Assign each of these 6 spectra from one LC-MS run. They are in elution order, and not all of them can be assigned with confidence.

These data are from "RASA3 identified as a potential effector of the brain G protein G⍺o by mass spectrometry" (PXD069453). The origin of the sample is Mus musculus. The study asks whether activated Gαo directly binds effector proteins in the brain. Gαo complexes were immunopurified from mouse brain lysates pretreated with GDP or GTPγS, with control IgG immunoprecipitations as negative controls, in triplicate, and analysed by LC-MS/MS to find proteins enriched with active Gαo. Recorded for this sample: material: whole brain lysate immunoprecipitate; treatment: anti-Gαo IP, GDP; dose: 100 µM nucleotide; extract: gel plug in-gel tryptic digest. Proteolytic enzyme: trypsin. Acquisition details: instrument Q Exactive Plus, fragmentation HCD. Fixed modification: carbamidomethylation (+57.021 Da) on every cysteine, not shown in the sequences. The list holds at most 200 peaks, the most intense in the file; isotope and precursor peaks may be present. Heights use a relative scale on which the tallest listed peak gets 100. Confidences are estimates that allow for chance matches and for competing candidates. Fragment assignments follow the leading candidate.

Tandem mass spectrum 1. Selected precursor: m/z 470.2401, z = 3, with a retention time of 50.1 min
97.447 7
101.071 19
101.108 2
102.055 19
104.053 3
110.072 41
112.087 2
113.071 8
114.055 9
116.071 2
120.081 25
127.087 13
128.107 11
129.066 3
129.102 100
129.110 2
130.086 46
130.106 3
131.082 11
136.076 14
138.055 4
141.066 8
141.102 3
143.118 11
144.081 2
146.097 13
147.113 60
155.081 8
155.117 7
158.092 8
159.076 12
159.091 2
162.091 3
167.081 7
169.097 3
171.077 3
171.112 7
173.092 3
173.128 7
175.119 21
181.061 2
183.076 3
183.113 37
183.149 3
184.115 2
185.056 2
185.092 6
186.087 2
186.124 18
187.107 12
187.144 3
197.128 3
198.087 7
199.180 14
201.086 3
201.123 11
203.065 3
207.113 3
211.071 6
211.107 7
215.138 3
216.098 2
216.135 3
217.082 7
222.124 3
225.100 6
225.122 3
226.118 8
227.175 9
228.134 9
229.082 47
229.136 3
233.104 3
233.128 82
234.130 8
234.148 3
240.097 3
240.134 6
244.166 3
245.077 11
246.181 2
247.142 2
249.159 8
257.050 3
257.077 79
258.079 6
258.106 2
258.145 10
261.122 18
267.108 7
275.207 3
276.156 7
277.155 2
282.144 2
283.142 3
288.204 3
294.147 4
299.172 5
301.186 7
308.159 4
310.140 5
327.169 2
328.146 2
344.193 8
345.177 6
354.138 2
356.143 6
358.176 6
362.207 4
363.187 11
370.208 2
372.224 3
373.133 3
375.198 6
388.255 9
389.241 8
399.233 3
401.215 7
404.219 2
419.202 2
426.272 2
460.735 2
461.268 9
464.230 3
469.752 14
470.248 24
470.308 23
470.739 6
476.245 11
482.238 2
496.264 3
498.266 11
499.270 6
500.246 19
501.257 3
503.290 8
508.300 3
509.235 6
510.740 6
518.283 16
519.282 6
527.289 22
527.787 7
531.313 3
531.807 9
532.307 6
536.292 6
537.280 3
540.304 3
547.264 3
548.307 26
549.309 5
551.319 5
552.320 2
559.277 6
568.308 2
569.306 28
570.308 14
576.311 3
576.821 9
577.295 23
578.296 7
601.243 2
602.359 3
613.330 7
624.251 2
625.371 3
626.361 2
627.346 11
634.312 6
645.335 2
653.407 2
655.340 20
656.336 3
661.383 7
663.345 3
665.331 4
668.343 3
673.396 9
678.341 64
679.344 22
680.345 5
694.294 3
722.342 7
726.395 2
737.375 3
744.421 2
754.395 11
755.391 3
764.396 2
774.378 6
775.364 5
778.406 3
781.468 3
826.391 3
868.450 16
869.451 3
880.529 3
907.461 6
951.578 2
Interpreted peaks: 147.113 is y1, 276.156 is y2, 389.241 is y3, 518.283 is y4, 655.340 is y5, 868.450 is y7, 527.289 is y9 2+, 576.821 is y10 2+, 257.077 is b2, 356.143 is b3, 510.740 is b9 2+, 129.102 is y1-H2O, 130.086 is y1-NH3, 258.145 is y2-H2O, 501.257 is y4-NH3, 737.375 is y6-NH3, 568.308 is y10-NH3 2+, 114.055 is a1, 229.082 is a2, 328.146 is a3, 399.233 is internal VGKN, 509.235 is internal HELE, 101.108 is K immonium, 102.055 is E immonium, 110.072 is H immonium, 130.106 is y1-H2O isotope, 258.079 is b2 isotope, 519.282 is y4 isotope, 527.787 is y9 2+ isotope, 869.451 is y7 isotope
ID: (+26)-DDVGKNVHELEK (80%)

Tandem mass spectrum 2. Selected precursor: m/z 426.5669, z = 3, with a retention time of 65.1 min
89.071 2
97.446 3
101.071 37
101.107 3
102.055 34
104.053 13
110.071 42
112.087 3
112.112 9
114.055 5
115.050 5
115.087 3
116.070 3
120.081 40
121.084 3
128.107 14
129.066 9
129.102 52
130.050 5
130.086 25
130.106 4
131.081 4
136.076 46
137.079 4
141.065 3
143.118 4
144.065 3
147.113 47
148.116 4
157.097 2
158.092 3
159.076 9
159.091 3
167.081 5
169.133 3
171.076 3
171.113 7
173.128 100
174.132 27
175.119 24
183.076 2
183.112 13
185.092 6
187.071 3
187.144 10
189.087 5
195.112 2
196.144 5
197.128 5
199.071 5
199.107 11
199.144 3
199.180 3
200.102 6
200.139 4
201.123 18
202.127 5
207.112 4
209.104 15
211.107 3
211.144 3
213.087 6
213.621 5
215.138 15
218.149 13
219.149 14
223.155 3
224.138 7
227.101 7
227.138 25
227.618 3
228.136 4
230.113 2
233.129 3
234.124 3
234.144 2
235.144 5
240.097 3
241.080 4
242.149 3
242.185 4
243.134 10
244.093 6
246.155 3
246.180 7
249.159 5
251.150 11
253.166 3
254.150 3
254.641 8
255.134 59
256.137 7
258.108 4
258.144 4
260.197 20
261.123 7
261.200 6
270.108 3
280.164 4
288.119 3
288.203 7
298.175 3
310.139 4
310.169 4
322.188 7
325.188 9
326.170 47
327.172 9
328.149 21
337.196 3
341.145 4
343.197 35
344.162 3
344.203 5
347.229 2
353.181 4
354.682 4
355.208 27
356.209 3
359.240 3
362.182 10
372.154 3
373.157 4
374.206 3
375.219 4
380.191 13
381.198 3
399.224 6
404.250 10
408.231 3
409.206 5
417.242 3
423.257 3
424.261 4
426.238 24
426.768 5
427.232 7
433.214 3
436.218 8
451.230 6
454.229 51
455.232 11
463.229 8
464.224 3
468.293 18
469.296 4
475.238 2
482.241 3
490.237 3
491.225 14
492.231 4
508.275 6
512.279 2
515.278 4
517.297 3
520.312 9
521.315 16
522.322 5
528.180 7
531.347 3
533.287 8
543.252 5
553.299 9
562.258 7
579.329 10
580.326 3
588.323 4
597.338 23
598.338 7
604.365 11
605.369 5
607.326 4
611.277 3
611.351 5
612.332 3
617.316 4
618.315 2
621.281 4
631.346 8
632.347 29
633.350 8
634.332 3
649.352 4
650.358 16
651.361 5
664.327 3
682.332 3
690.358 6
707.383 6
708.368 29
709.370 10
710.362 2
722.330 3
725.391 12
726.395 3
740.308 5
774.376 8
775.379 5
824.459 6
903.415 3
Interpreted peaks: 147.113 is y1, 218.149 is y2, 355.208 is y3, 468.293 is y4, 597.338 is y5, 725.391 is y6, 824.459 is y7, 512.279 is y9 2+, 255.134 is b2, 326.170 is b3, 454.229 is b4, 553.299 is b5, 129.102 is y1-H2O, 130.086 is y1-NH3, 200.139 is y2-H2O, 201.123 is y2-NH3, 337.196 is y3-H2O, 579.329 is y5-H2O, 707.383 is y6-H2O, 708.368 is y6-NH3, 436.218 is b4-H2O, 664.327 is b6-NH3, 112.112 is a1, 227.138 is a2, 298.175 is a3, 322.188 is internal LHA, 362.182 is internal ELH-H2O, 380.191 is internal ELH, 427.232 is internal AQVQ, 451.230 is internal ELHA, 101.071 is Q immonium, 101.107 is K immonium, 102.055 is E immonium, 110.071 is H immonium, 130.106 is y1-H2O isotope, 148.116 is y1 isotope, 202.127 is y2-NH3 isotope, 256.137 is b2 isotope, 327.172 is b3 isotope, 356.209 is y3 isotope, 381.198 is internal ELH isotope, 455.232 is b4 isotope, 469.296 is y4 isotope, 598.338 is y5 isotope, 709.370 is y6-NH3 isotope, 726.395 is y6 isotope
ID: (+26)-LDAQVQELHAK (90%)

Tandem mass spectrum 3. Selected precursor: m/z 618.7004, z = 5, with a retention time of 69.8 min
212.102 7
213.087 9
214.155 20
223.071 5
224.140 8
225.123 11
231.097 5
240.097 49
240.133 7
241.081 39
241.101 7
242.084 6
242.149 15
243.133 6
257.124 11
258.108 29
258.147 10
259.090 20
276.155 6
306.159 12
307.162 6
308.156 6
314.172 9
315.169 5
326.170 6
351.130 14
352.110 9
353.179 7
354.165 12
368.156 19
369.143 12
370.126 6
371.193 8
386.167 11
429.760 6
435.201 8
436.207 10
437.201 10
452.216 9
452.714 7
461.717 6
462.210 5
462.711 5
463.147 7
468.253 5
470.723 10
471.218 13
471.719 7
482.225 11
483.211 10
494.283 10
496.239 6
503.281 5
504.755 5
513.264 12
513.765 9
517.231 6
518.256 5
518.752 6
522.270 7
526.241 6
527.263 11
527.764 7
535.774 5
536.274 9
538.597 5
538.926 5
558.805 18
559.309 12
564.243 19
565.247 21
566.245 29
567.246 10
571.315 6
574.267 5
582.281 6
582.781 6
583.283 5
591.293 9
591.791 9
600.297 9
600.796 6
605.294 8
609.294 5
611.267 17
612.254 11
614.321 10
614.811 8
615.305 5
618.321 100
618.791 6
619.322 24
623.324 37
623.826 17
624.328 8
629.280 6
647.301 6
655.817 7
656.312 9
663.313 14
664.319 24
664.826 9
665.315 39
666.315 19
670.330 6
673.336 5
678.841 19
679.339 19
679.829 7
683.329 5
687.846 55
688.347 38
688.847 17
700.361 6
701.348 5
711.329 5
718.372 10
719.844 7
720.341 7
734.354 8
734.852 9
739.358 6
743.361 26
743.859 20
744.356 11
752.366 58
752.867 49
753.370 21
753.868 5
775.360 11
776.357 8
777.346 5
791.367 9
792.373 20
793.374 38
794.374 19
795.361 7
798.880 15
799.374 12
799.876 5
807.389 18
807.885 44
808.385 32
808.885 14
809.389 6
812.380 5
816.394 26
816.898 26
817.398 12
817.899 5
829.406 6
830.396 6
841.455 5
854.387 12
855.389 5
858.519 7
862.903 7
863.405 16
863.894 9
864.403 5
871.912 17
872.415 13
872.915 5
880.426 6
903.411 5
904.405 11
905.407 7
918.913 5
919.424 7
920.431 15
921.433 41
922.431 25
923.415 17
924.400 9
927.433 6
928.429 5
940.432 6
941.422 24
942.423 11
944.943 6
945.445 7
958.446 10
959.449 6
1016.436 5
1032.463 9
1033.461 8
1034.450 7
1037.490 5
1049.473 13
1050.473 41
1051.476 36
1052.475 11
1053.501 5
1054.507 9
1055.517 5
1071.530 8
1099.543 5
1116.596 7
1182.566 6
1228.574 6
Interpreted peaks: 743.361 is y13 2+, 807.885 is y14 2+, 665.315 is b6, 812.380 is b7, 1053.501 is b10, 527.263 is b10 2+, 1182.566 is b11, 655.817 is b13 2+, 734.354 is y13-H2O 2+, 734.852 is y13-NH3 2+, 798.880 is y14-H2O 2+, 880.426 is y15-H2O 2+, 944.943 is y17-NH3 2+, 240.133 is b2-NH3, 517.231 is b5-NH3, 647.301 is b6-H2O, 795.361 is b7-NH3, 518.256 is b10-H2O 2+, 518.752 is b10-NH3 2+, 582.781 is b11-H2O 2+, 527.764 is b10 2+ isotope, 583.283 is b11-H2O 2+ isotope, 666.315 is b6 isotope, 743.859 is y13 2+ isotope, 744.356 is y13 2+ 2nd isotope, 799.374 is y14-H2O 2+ isotope, 799.876 is y14-H2O 2+ 2nd isotope, 808.385 is y14 2+ isotope, 808.885 is y14 2+ 2nd isotope, 809.389 is y14 2+ 3rd isotope, 945.445 is y17-NH3 2+ isotope, 1054.507 is b10 isotope, 1055.517 is b10 2nd isotope
ID: QKYGGMFAAVEGAYENKTIDFDAYSVGR as its M+2 isotope (30%)

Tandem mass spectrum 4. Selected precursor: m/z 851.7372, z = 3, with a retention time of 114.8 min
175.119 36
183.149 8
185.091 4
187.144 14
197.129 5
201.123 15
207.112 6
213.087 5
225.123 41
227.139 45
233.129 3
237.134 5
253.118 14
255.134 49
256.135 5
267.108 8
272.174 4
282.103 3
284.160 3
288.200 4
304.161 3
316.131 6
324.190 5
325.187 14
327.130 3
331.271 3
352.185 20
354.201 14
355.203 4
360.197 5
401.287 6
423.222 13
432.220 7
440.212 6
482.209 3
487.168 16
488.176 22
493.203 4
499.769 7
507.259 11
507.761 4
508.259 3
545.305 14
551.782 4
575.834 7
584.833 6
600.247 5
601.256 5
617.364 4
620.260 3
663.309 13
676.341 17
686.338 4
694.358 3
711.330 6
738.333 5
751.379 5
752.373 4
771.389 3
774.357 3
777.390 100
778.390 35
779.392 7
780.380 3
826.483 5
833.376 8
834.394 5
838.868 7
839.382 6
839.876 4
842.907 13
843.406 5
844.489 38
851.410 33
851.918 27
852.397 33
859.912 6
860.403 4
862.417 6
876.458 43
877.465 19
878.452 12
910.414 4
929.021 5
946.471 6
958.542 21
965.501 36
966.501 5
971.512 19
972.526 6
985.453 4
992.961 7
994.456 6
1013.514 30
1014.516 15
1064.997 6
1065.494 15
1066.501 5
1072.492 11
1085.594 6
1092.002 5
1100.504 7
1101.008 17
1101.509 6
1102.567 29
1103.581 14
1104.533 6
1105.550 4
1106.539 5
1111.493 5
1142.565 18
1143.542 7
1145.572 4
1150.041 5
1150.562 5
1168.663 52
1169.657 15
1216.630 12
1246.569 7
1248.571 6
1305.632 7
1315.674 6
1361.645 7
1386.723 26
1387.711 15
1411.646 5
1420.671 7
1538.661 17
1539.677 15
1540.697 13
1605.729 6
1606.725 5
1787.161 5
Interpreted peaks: 175.119 is y1, 304.161 is y2, 432.220 is y3, 545.305 is y4, 676.341 is y5, 777.390 is y6, 876.458 is y7, 1013.514 is y8, 507.259 is y8 2+, 1142.565 is y9, 1305.632 is y10, 1605.729 is y13, 859.912 is y14 2+, 992.961 is y16 2+, 1064.997 is y18 2+, 1100.504 is y19 2+, 1150.041 is y20 2+, 255.134 is b2, 354.201 is b3, 1248.571 is b12, 1411.646 is b13, 839.382 is b15 2+, 1092.002 is y19-NH3 2+, 227.139 is a2, 256.135 is b2 isotope, 355.203 is b3 isotope, 507.761 is y8 2+ isotope, 508.259 is y8 2+ 2nd isotope, 778.390 is y6 isotope, 779.392 is y6 2nd isotope, 877.465 is y7 isotope, 1014.516 is y8 isotope, 1065.494 is y18 2+ isotope, 1101.008 is y19 2+ isotope, 1101.509 is y19 2+ 2nd isotope, 1606.725 is y13 isotope
ID: (+26)-EVVAGSHELGQDYEHVTMLQER (90%)

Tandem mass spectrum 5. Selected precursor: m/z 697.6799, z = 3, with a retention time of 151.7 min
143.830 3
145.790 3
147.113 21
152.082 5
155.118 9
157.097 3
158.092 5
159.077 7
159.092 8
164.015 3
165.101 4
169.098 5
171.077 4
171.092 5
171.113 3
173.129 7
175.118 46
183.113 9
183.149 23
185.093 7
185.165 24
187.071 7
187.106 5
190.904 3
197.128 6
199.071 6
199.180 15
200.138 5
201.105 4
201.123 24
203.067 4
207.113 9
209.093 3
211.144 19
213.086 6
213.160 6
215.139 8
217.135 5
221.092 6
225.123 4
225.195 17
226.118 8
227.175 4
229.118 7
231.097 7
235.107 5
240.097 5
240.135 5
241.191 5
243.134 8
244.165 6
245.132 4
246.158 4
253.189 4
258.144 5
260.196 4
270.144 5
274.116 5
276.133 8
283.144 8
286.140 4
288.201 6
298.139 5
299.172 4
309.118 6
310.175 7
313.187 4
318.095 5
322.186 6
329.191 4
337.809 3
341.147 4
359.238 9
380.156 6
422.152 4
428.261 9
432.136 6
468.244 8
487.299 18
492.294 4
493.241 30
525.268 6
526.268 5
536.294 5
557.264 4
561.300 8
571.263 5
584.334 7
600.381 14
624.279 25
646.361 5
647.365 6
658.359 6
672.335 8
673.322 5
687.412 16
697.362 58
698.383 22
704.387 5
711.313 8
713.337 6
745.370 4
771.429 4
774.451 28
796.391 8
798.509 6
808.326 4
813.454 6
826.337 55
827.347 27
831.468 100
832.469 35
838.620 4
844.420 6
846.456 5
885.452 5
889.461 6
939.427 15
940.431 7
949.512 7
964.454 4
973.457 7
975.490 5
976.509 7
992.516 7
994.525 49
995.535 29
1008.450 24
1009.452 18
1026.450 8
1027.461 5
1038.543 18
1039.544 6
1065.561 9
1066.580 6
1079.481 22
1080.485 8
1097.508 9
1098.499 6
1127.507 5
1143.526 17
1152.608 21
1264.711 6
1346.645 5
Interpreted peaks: 175.118 is y1, 288.201 is y2, 359.238 is y3, 487.299 is y4, 600.381 is y5, 687.412 is y6, 774.451 is y7, 831.468 is y8, 994.525 is y9, 1065.561 is y10, 1152.608 is y11, 309.118 is b2, 380.156 is b3, 493.241 is b4, 624.279 is b5, 711.313 is b6, 826.337 is b7, 939.427 is b8, 1026.450 is b9, 1097.508 is b10, 158.092 is y1-NH3, 813.454 is y8-H2O, 976.509 is y9-H2O, 808.326 is b7-H2O, 1008.450 is b9-H2O, 1079.481 is b10-H2O, 152.082 is a1, 159.077 is internal SA, 173.129 is internal LS-CO, 183.113 is internal LS-H2O, 201.123 is internal LS, 203.067 is internal SD, 207.113 is internal AY-CO, 217.135 is internal LM-CO, 221.092 is internal YG, 229.118 is internal DL, 235.107 is internal AY, 245.132 is internal LM, 313.187 is internal IQA, 827.347 is b7 isotope, 832.469 is y8 isotope, 940.431 is b8 isotope, 995.535 is y9 isotope, 1009.452 is b9-H2O isotope, 1027.461 is b9 isotope, 1080.485 is b10-H2O isotope
ID: (ac)-HEALMSDLSAYGSSIQALR (80%)

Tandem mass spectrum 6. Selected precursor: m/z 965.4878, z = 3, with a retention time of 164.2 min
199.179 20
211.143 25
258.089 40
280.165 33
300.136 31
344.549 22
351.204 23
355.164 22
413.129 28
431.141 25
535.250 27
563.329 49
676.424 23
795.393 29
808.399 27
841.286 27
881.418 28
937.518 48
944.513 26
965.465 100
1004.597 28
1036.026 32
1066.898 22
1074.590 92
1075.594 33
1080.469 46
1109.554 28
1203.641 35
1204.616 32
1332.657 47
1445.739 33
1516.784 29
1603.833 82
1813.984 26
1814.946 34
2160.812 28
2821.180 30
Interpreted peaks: 563.329 is y4, 676.424 is y5, 937.518 is y7, 1074.590 is y8, 1203.641 is y9, 1332.657 is y10, 1445.739 is y11, 1516.784 is y12, 1603.833 is y13, 1813.984 is y15, 1036.026 is y17 2+, 1109.554 is y18 2+, 211.143 is b2, 1080.469 is b10, 351.204 is b4-H2O, 258.089 is internal PC, 1075.594 is y8 isotope
ID: LPGTSGYFPCPLSALEEHNFLFQLR as its M+1 isotope (99%)